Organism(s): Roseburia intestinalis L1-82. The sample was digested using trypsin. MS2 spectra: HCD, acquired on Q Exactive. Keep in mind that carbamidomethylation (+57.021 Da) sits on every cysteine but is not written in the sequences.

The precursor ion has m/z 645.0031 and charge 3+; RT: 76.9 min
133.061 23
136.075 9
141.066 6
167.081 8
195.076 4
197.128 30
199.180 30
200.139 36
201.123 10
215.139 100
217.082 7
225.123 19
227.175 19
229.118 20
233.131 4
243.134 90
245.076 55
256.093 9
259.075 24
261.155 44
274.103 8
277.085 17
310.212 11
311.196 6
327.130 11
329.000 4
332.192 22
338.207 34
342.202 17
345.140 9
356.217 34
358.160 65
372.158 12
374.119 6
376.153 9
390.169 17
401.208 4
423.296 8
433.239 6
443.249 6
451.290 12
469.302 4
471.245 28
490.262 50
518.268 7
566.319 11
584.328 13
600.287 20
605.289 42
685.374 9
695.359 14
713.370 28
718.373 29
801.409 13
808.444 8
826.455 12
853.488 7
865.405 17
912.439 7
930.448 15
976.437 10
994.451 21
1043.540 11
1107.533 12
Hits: {"ELLLDEILEM(ox)LDGTAKN": 0.99}
PTMs: oxidation on M10 | Monoisotopic mass: 1931.9762 Da | Share of listed intensity explained: 87% | Cleavages seen: 15 of 16 | Organism: Roseburia intestinalis
Ions assigned:
- y1 +N, 133.061
- y2 +K, 261.155
- y3 +A, 332.192
- y4 +T, 433.239
- y5 +G, 490.262
- y6 +D, 605.289
- y7 +L, 718.373
- y8 +M(ox), 865.405
- y9 +E, 994.451
- y10 +L, 1107.533
- b2 +EL, 243.134
- b3 +L, 356.217
- b4 +L, 469.302
- b5 +D, 584.328
- b6 +E, 713.370
- b7 +I, 826.455
- y8-64, 801.409
- y9-64, 930.448
- y9-18, 976.437
- y10-64, 1043.540
- b2-18, 225.123
- b3-18, 338.207
- b4-18, 451.290
- b5-18, 566.319
- b6-18, 695.359
- b7-18, 808.444
- a2, 215.139
- a6, 685.374
- int(LL-28), 199.180
- int(AK), 200.139
- int(LD-28), 201.123
- int(DE-28), 217.082
- int(LL), 227.175
- int(LD), 229.118
- int(DE), 245.076
- int(DGT-18), 256.093
- int(EM(ox)-18), 259.075
- int(DGT), 274.103
- int(EM(ox)), 277.085
- int(LLD), 342.202
- int(DGTA), 345.140
- int(LDE), 358.160
- int(LEM(ox)-18), 372.158
- int(M(ox)LD), 376.153
- int(LEM(ox)), 390.169
- int(LLDE), 471.245